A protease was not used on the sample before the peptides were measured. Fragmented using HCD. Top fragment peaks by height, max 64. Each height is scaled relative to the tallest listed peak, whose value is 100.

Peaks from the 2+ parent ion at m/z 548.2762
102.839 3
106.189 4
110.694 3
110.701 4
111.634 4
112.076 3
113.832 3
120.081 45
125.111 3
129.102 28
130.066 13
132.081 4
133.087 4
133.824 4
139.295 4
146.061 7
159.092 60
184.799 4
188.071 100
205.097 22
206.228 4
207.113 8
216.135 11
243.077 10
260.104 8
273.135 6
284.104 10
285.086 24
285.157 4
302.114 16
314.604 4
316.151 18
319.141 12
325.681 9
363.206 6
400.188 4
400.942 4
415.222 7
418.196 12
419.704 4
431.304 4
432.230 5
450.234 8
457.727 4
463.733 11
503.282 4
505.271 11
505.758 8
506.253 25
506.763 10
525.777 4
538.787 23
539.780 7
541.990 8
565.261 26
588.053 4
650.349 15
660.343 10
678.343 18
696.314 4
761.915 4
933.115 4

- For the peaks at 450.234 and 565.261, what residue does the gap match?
  Subtraction gives 115.027, which matches the residue mass of aspartate (D) (115.027).

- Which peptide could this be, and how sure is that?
  FSKSDLVNW (firm, 99%)

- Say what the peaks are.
  205.097 (y1), 319.141 (y2), 363.206 (b3), 450.234 (b4), 565.261 (b5), 678.343 (b6), 302.114 (y2-NH3), 660.343 (b6-H2O), 207.113 (a2), 650.349 (a6), 316.151 (int(SDL)), 418.196 (int(SKSD)), 120.081 (F immonium), 159.092 (W immonium)

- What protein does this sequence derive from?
  Nardilysin (NRDC, O43847), residues 1063 to 1071.

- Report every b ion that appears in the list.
  b3, b4, b5 and b6.

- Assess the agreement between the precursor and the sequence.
  From the calculated m/z, 548.2771, an error of -1.7 ppm follows.

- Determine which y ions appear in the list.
  y1 and y2.